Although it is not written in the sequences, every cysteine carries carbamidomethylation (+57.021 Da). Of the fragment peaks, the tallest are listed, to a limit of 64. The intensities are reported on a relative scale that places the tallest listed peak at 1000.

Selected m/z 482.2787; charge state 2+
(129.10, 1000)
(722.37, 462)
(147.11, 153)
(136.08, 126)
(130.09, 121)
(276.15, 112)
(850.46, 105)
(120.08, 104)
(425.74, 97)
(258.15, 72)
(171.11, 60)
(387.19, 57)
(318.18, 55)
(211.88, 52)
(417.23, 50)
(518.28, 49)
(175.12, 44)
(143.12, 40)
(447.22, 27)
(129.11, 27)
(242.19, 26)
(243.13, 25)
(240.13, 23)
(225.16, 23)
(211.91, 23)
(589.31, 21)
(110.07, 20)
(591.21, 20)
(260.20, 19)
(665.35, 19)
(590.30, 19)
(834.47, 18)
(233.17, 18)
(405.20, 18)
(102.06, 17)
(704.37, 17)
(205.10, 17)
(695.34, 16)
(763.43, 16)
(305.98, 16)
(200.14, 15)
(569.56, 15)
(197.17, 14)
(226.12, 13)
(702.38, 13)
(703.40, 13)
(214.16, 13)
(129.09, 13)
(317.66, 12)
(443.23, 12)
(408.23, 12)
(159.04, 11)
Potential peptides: {"LKGFLEEK": "99%"}
Modified residues: none
Precursor error: -0.9 ppm
Explained intensity: 78%
Residues the ladder does not order: none
Fragment assignments:
| m/z | ion |
|---|---|
| 102.06 | E immonium |
| 120.08 | F immonium |
| 129.10 | y1-H2O+ |
| 130.09 | y1-NH3+ |
| 147.11 | y1+ |
| 205.10 | int. GF |
| 225.16 | b2-NH3+ |
| 242.19 | b2+ |
| 243.13 | int. LE |
| 258.15 | y2-H2O+ |
| 276.15 | y2+ |
| 318.18 | int. GFL |
| 387.19 | y3-H2O+ |
| 405.20 | y3+ |
| 417.23 | y7-NH3++ |
| 425.74 | y7++ |
| 447.22 | int. GFLE |
| 518.28 | y4+ |
| 665.35 | y5+ |
| 704.37 | y6-H2O+ |
| 722.37 | y6+ |
| 850.46 | y7+ |

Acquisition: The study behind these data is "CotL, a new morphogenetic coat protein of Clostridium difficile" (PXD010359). Species sampled: Clostridioides difficile 630. Sample details: strain: 630; material: spores; extract: total spore proteins, urea 8 M. Digestion was done with trypsin. MS/MS on Q Exactive HF, fragmentation by HCD.